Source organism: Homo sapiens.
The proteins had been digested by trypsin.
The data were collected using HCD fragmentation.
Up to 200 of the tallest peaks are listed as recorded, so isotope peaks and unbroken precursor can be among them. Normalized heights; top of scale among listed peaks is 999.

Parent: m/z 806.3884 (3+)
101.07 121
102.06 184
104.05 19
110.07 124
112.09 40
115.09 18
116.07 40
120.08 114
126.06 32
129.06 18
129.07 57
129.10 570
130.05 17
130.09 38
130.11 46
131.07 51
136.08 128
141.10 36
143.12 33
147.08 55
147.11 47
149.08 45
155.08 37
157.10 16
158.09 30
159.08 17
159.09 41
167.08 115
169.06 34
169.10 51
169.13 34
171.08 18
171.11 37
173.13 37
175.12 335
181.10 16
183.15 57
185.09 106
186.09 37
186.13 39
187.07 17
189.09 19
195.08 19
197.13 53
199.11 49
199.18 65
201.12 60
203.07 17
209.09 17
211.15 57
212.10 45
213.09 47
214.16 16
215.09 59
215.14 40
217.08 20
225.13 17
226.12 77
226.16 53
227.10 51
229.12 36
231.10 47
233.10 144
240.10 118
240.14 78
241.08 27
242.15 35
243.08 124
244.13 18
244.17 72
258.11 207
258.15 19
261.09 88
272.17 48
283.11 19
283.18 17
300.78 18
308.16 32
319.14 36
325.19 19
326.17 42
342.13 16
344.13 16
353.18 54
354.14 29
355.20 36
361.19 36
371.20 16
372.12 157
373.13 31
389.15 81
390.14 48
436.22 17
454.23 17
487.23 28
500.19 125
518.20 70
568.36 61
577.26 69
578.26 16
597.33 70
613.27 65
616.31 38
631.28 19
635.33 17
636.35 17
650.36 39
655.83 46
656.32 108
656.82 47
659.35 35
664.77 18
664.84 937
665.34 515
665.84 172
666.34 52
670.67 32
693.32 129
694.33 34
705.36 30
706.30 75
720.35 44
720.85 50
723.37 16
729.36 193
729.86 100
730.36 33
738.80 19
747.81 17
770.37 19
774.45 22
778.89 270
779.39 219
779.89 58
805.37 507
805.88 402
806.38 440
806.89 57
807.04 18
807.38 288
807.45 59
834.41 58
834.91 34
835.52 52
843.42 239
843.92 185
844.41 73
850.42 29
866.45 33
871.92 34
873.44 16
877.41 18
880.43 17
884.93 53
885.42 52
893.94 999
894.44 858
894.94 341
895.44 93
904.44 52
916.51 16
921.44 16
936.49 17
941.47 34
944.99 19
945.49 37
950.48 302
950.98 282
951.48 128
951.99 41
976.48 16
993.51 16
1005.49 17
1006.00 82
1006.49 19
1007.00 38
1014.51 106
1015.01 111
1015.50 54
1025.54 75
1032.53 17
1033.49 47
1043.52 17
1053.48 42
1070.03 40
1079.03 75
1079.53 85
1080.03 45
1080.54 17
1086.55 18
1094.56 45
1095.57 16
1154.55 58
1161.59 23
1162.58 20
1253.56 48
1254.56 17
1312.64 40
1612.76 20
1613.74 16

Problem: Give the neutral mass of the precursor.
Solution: Applying (m/z − 1.00728) × 3 yields 2416.143 Da.

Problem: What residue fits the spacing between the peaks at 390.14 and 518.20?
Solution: The distance between the peaks is 128.06, which fits the residue mass of glutamine (Q), 128.06.

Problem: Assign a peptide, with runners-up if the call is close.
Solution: EMEQITEVEPPGRLDSSTQDR
Certainty: 99%

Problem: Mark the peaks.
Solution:
y16 2+	893.94
y12 2+	664.84
y16 2+ M+1	894.44
y12 2+ M+1	665.34
y16 2+ M+2	894.94
y1	175.12
y17 2+	950.48
y17 2+ M+1	950.98
y14 2+	778.89
y15 2+	843.42
y14 2+ M+1	779.39
internal-EQ	258.11
y13 2+	729.36
y15 2+ M+1	843.92
a1	102.06
y12 2+ M+2	665.84
b3-H2O	372.12
a2	233.10
y6	693.32
y17 2+ M+2	951.48
b4-H2O	500.19
b2-H2O	243.08
imm. Q	101.07
internal-EQ-H2O	240.10
y18 2+ M+1	1015.01
y12-NH3 2+	656.32
y18 2+	1014.51
y13 2+ M+1	729.86
y16 2+ M+3	895.44
b2	261.09
y19 2+ M+1	1079.53
y18-NH3 2+	1006.00
internal-MEQ	389.15
y19 2+	1079.03
y15 2+ M+2	844.41
b4	518.20
b5-H2O	613.27
internal-EV-CO	201.12
y14 2+ M+2	779.89
y15-H2O 2+	834.41
internal-EQI-H2O	353.18
y18 2+ M+2	1015.50
internal-IT-H2O	197.13
y16-H2O 2+	884.93
y16-H2O 2+ M+1	885.42
y12 2+ M+3	666.34
internal-EP	227.10
y13-H2O 2+ M+1	720.85
internal-EP-CO	199.11
b3	390.14
y12-NH3 2+ M+1	656.82
internal-TE	231.10
internal-TE-H2O	213.09
y12-H2O 2+	655.83
y19 2+ M+2	1080.03
y13-H2O 2+	720.35
internal-VEP	326.17
y17 2+ M+3	951.99
imm. R-NH3	112.09
internal-IT	215.14
y19-H2O 2+	1070.03
y18-NH3 2+ M+2	1007.00
y11 2+	616.31
internal-PG	155.08
internal-EV	229.12
internal-QI	242.15
y17-H2O 2+	941.47
y6 M+1	694.33
y15-H2O 2+ M+1	834.91
y13 2+ M+2	730.36
internal-VEP-H2O	308.16
b3-H2O M+1	373.13
y1-NH3	158.09
y18-NH3 2+ M+1	1006.49
b5	631.28
imm. M	104.05
internal-ST	189.09
y14-NH3 2+	770.37
internal-ST-H2O	171.08
internal-PPGRLD	636.35
internal-DS	203.07
internal-EP-H2O	209.09
y19 2+ M+3	1080.54
y8	921.44
internal-QI-CO	214.16
internal-EQI	371.20

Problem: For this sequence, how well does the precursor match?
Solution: By calculation the m/z is 806.3798, which means an error of +10.6 ppm.

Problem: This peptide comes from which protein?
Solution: Isoform 2 of Bromodomain-containing protein 7 (BRD7, Q9NPI1-2), residues 498 to 518.

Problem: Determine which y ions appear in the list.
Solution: y1, y6, y8, y11, y12, y13, y14, y15, y16, y17, y18 and y19.